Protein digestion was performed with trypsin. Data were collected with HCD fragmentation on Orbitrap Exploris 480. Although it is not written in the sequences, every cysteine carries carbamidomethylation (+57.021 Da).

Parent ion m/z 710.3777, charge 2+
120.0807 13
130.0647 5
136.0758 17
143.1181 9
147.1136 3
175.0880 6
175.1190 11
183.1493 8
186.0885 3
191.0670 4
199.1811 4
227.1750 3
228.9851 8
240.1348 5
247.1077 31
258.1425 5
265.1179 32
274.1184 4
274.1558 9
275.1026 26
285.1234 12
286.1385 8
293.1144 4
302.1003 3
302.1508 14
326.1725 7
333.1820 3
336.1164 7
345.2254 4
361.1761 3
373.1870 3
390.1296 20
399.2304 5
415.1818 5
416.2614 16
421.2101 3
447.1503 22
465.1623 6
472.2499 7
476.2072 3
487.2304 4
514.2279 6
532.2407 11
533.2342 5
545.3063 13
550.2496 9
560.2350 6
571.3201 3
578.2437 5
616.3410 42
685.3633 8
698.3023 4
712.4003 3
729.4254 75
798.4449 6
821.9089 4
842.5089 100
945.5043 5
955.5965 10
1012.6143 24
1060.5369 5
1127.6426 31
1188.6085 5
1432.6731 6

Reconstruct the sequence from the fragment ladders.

The neutral mass calculated from the precursor m/z 710.3777 and charge 2+ is 1418.741 Da.

With water plus a proton (19.018) as the starting point, the y ladder from the C-terminus reads:
y1 175.1190: +156.1012 = R
y3 345.2254: +170.1064 = a mass that would fit A + V, or G + L/I
y4 416.2614: +71.0360 = A
y5 545.3063: +129.0449 = E
y6 616.3410: +71.0347 = A
y7 729.4254: +113.0844 = L/I
y8 842.5089: +113.0835 = L/I
y9 955.5965: +113.0876 = L/I
y10 1012.6143: +57.0178 = G
y11 1127.6426: +115.0283 = D
Mass difference, last y ion to MH+: 292.11 = a mass that would fit E + Y

From the N-terminus, the b series, with one proton (1.007) as its origin:
b2 293.1144: +292.1071 = a mass that would fit E + Y
b4 465.1623: +172.0479 = a mass that would fit D + G
b5 578.2437: +113.0814 = L/I

The steps fix [gap 292.1071]DGLLLAEA[gap 170.1064]R, where a mass stands for residues that they leave open. Mass does not tell L from I, so L stands for either.

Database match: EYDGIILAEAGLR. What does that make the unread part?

The gap of 292.1071 is EY, calculated 292.106.
The gap of 170.1064 is GL, calculated 170.106.
Calculated mass 1418.741 Da; observed 1418.741 Da.

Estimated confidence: 0.99
Ion assignments: 175.12 (y1), 345.23 (y3), 416.26 (y4), 545.31 (y5), 616.34 (y6), 729.43 (y7), 842.51 (y8), 955.60 (y9), 1012.61 (y10), 1127.64 (y11), 293.11 (b2), 465.16 (b4), 578.24 (b5), 399.23 (y4-NH3), 712.40 (y7-NH3), 275.10 (b2-H2O), 390.13 (b3-H2O), 447.15 (b4-H2O), 560.24 (b5-H2O), 265.12 (a2), 550.25 (a5), 199.18 (II-CO internal), 227.18 (II internal), 286.14 (DGI internal), 336.12 (YDG internal), 136.08 (immonium Y)